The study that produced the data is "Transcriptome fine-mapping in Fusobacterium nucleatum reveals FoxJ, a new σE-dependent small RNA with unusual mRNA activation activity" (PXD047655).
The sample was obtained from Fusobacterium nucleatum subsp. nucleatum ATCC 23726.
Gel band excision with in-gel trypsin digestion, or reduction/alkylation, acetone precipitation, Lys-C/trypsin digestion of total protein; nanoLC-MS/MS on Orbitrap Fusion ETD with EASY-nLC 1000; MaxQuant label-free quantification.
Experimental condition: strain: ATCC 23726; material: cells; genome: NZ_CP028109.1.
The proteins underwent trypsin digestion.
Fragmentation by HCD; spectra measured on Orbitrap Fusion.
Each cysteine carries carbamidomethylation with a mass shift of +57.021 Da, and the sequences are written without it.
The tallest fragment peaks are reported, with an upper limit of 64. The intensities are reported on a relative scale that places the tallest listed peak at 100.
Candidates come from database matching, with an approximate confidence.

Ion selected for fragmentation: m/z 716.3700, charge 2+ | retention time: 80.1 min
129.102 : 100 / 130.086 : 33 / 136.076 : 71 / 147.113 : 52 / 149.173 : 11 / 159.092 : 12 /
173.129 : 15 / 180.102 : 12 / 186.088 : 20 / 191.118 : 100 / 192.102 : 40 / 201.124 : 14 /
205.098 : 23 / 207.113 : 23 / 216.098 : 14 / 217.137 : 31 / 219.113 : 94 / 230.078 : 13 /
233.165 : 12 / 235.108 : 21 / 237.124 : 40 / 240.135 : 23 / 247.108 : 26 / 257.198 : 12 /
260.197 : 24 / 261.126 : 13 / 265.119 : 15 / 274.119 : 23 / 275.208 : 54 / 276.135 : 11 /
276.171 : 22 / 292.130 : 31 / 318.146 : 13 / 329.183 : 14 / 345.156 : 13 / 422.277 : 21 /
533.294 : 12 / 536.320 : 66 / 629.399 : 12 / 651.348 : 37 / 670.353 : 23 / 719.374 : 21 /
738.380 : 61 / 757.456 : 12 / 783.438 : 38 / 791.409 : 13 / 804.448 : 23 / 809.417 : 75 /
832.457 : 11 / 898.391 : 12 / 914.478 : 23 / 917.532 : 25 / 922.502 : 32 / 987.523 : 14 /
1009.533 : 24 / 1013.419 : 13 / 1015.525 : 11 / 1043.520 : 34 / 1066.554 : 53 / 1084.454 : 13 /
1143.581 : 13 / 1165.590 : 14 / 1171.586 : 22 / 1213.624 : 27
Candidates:
  FAFGSLASN(deam)NFKK 95%
Precursor error: +4.2 ppm
Bonds covered: 11 of 12
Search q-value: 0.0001
Protein: YokE-like PH domain-containing protein (HMPREF0397_1572, D5RED7)
Protein positions: 109-121
Taxon: Fusobacterium nucleatum
Measured neutral mass: 1430.725 Da
Explained peaks:
| m/z | ion |
|---|---|
| 129.102 | y(1)-H2O |
| 130.086 | y(1)-NH3 |
| 147.113 | y(1) |
| 173.129 | internal-SL-CO |
| 191.118 | a(2) |
| 201.124 | internal-SL |
| 205.098 | internal-FG |
| 219.113 | b(2) |
| 230.078 | internal-N(deam)N |
| 257.198 | y(2)-H2O |
| 274.119 | internal-FGS-H2O |
| 275.208 | y(2) |
| 276.135 | internal-AFG |
| 276.171 | internal-FK |
| 292.130 | internal-FGS |
| 329.183 | internal-GSLA |
| 422.277 | y(3) |
| 536.320 | y(4) |
| 651.348 | y(5) |
| 738.380 | y(6) |
| 791.409 | y(7)-H2O |
| 809.417 | y(7) |
| 922.502 | y(8) |
| 1009.533 | y(9) |
| 1066.554 | y(10) |
| 1213.624 | y(11) |